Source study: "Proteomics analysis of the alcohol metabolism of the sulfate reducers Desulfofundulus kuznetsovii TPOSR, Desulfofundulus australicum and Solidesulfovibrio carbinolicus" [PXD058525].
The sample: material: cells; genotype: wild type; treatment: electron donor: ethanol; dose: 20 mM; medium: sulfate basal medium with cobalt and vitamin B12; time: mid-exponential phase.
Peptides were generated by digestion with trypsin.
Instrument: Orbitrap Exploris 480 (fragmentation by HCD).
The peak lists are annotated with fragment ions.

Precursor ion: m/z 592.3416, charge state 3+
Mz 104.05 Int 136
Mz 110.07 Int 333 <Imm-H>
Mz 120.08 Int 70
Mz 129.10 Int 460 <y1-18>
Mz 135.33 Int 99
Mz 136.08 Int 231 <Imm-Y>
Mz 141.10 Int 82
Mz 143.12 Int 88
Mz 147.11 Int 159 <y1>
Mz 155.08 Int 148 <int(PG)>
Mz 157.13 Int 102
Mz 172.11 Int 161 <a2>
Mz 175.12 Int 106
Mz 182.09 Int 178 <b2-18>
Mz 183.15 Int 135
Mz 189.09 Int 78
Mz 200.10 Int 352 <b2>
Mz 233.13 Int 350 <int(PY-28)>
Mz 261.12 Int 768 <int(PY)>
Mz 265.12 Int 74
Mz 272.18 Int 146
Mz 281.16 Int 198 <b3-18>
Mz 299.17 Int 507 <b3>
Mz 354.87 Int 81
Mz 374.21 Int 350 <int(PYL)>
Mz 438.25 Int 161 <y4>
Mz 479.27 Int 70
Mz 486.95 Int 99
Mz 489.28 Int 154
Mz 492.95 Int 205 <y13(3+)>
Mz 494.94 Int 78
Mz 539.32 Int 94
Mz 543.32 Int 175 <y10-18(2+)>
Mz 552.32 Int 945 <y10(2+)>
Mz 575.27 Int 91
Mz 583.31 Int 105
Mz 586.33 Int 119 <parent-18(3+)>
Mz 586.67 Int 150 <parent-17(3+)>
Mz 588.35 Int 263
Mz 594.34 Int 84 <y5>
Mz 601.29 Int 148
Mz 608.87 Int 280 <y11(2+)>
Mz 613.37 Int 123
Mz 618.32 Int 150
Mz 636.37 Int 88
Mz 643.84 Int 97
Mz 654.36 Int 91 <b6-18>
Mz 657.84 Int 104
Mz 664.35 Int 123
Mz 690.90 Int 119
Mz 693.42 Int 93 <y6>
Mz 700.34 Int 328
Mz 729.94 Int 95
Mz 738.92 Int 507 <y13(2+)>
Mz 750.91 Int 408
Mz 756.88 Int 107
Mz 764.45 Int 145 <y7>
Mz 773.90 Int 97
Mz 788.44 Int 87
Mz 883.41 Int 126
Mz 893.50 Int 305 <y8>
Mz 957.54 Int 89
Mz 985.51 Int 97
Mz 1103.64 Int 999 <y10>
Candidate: QAVPYLPLEAVRPGHK (very high)
Mods: none | Monoisotopic mass: 1773.9890 Da | Precursor mass error: +7.9 ppm | Matched intensity: 65% | Cleavages seen: 10 of 15 | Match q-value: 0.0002 | Order taken from the database: Q1-A2, P4-Y5, P7-L8, P13-H15